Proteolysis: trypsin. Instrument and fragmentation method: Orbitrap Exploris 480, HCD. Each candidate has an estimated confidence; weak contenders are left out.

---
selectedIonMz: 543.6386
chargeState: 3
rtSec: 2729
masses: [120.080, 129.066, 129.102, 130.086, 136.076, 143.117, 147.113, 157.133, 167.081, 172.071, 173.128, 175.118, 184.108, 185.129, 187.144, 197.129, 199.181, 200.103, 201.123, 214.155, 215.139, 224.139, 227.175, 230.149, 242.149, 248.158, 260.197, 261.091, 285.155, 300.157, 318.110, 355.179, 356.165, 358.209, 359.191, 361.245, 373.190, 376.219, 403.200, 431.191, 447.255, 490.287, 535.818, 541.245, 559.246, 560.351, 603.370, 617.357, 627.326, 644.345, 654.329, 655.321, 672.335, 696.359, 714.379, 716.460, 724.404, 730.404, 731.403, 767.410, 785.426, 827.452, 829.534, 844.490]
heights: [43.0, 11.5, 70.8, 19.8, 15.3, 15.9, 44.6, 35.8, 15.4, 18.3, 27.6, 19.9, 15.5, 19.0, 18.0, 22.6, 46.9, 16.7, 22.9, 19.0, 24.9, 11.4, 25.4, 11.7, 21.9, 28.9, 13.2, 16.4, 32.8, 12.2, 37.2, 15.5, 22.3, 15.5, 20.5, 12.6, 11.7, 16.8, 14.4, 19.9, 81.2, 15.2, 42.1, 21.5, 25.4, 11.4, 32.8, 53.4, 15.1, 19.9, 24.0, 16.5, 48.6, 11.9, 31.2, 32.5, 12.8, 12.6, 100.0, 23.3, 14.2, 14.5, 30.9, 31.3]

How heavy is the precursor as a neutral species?
First m/z − 1.00728, then × 3: 1627.894 Da.

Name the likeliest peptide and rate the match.
1) QIMEGILINGIAQTK (confidence 0.99)

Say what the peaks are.
129.102 (y1-H2O); 130.086 (y1-NH3); 147.113 (y1); 157.133 (int. IA-CO); 172.071 (int. NG); 185.129 (int. IA); 199.181 (int. IL-CO); 200.103 (int. AQ); 214.155 (a2); 224.139 (b2-H2O); 227.175 (int. IL); 230.149 (y2-H2O); 242.149 (b2); 248.158 (y2); 261.091 (int. ME); 285.155 (int. ING); 300.157 (int. EGI); 318.110 (int. MEG); 355.179 (b3-H2O); 356.165 (b3-NH3); 358.209 (y3-H2O); 359.191 (y3-NH3); 373.190 (b3); 376.219 (y3); 447.255 (y4); 541.245 (b5-H2O); 559.246 (b5); 560.351 (y5); 617.357 (y6); 644.345 (a6); 654.329 (b6-H2O); 655.321 (b6-NH3); 672.335 (b6); 714.379 (y7-NH3); 731.403 (y7); 767.410 (b7-H2O); 785.426 (b7); 827.452 (y8-NH3); 844.490 (y8)

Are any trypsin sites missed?
No missed sites.

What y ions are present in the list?
y1, y2, y3, y4, y5, y6, y7 and y8.

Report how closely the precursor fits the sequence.
m/z (calc) = 543.6395; error = -1.7 ppm.

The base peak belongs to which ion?
m/z 731.403 is y7: the last 7 residues (NGIAQTK), charge 1+.